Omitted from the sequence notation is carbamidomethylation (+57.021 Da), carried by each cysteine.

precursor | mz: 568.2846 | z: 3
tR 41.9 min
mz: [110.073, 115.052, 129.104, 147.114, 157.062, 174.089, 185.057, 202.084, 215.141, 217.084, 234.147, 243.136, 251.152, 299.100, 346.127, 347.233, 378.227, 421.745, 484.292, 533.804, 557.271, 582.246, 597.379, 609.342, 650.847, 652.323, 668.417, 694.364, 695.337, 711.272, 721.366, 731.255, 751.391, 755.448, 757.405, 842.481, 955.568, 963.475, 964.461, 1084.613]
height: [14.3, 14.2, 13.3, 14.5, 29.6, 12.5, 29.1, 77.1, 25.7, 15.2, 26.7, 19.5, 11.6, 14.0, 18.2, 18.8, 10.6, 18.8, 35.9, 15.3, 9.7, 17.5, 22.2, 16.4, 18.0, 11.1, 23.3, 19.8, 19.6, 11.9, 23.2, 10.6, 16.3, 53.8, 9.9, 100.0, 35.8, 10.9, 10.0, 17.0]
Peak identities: 147.114 y1, 234.147 y2, 347.233 y3, 484.292 y4, 597.379 y5, 668.417 y6, 755.448 y7, 378.227 y7^2, 842.481 y8, 421.745 y8^2, 955.568 y9, 1084.613 y10, 650.847 y12^2, 694.364 y13^2, 751.391 y14^2, 202.084 b2, 129.104 y1-18, 533.804 y10-18^2, 185.057 b2-17, 299.100 b3-17, 731.255 b7-17, 174.089 a2, 215.141 int. EL-28, 217.084 int. SE, 243.136 int. EL, 251.152 int. LH, 346.127 int. SEE, 110.073 H immonium
Best candidate: SNNSSEELSSALHLSK (0.99)
Molecular formula: C69H115N21O29; Theoretical neutral mass: 1701.8170 Da; Explained intensity: 79%; Backbone bonds with an ion: 13 of 15; Protein: N-terminal EF-hand calcium-binding protein 1 (NECAB1, Q8N987); Species: Homo sapiens; Precursor neutral mass: 1701.832 Da

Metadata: This one is from Homo sapiens. The fragmentation method was HCD.